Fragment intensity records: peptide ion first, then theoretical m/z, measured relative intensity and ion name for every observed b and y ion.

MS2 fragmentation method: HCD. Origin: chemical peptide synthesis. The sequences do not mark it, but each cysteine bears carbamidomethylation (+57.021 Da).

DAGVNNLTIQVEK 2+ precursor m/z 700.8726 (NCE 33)
147.11 14 y1
187.07 38 b2
244.09 100 b3
276.16 21 y2
343.16 13 b4
375.22 24 y3
457.20 5 b5
503.28 33 y4
571.25 2 b6
616.37 24 y5
684.33 5 b7
717.41 62 y6
830.50 27 y7
944.54 26 y8
1058.58 74 y9
1157.65 4 y10
1214.67 5 y11

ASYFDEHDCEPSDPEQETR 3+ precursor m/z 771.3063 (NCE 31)
159.08 7 b2
175.12 4 y1
276.17 11 y2
322.14 2 b3
380.19 21 y6^2
405.21 4 y3
437.70 2 y7^2
469.21 1 b4
529.74 13 y9^2
533.27 15 y4
584.24 1 b5
662.31 9 y5
759.36 100 y6
777.28 1 b13^2
800.32 4 y13^2
850.34 2 b7
864.84 2 y14^2
874.39 11 y7
922.36 3 y15^2
961.42 12 y8
965.36 5 b8
995.89 7 y16^2
1058.47 28 y9
1069.40 1 b18^2
1077.42 3 y17^2
1120.94 2 y18^2
1125.39 4 b9
1187.52 2 y10
1254.44 13 b10
1347.55 3 y11
1462.58 2 y12
1553.55 2 b13

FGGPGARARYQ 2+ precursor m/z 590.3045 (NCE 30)
147.08 100 y1
205.10 34 b2
262.12 21 b3
310.14 19 y2
435.74 90 b9^2
459.75 16 y8^2
488.26 22 y9^2
516.77 19 y10^2
517.27 39 b10^2
537.28 29 y4
643.33 12 b7

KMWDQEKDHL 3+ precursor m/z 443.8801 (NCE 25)
132.10 13 y1
256.64 3 y4^2
260.14 3 b2
269.16 5 y2
321.17 2 y5^2
384.19 7 y3
385.20 14 y6^2
442.71 7 y7^2
446.22 2 b3
512.28 9 y4
531.24 3 b8^2
535.75 59 y8^2
561.25 16 b4
599.77 47 b9^2
601.27 100 y9^2
641.33 7 y5
689.31 2 b5
769.38 3 y6
818.35 1 b6
884.41 9 y7

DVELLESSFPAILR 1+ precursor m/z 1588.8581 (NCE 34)
175.12 100 y1
215.10 11 b2
288.20 9 y2
344.15 34 b3
457.23 35 b4
569.38 30 y5
570.31 15 b5
699.36 21 b6
716.45 22 y6
890.51 59 y8

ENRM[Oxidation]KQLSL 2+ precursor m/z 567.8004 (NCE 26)
132.10 5 y1
219.13 30 y2
244.09 2 b2
332.22 14 y3
400.19 7 b3
402.20 27 b6^2
446.26 3 y7^2
458.74 100 b7^2
460.28 9 y4
502.25 93 b8^2
503.28 43 y8^2
547.23 7 b4
588.37 4 y5
675.32 30 b5
735.41 4 y6
803.38 31 b6
891.51 2 y7
916.47 15 b7